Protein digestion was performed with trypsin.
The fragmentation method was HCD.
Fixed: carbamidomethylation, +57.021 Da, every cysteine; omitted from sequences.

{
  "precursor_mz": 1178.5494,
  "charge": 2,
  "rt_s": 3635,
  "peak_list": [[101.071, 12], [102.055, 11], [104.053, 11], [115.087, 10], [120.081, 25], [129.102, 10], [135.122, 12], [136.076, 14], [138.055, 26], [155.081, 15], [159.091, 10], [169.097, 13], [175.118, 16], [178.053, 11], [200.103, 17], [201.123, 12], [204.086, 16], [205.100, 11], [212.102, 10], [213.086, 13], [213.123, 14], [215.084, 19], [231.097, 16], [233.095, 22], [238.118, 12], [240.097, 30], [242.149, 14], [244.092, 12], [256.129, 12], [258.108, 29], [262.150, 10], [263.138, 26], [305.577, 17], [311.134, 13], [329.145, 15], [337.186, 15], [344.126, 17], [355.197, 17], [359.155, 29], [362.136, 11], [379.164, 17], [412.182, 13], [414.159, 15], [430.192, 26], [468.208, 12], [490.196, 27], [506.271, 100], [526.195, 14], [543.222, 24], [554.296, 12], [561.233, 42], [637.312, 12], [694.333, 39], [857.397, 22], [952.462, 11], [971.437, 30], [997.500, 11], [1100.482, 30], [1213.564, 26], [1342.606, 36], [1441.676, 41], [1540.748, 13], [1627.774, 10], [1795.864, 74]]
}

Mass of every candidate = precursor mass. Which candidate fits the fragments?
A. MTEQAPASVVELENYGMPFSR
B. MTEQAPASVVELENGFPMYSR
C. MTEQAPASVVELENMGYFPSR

Option A: MTEQAPASVVELENYGMPFSR. Compare the matched b and y ions: 18 for A, 15 for B and 16 for C.

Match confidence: 0.99
Matched peaks: 506.271 -> y4, 1795.864 -> y16, 561.233 -> b5, 1441.676 -> y12, 694.333 -> y6, 1342.606 -> y11, 240.097 -> EQ-H2O internal, 1100.482 -> y9, 971.437 -> y8, 359.155 -> TEQ internal, 258.108 -> EQ internal, 490.196 -> b4, 430.192 -> TEQA internal, 1213.564 -> y10, 120.081 -> imm. F, 543.222 -> b5-H2O, 233.095 -> b2, 857.397 -> y7, 215.084 -> b2-H2O, 344.126 -> b3-H2O, 355.197 -> PASV internal, 200.103 -> QA internal, 231.097 -> TE internal, 175.118 -> y1, 329.145 -> EQA internal, 136.076 -> imm. Y, 1540.748 -> y13, 311.134 -> EQA-H2O internal, 213.086 -> TE-H2O internal, 169.097 -> AP internal, 637.312 -> y5, 256.129 -> PAS internal, 101.071 -> imm. Q, 244.092 -> EN internal, 238.118 -> PAS-H2O internal, 362.136 -> b3, 205.100 -> a2, 102.055 -> imm. E, 104.053 -> imm. M, 1627.774 -> y14, 262.150 -> y2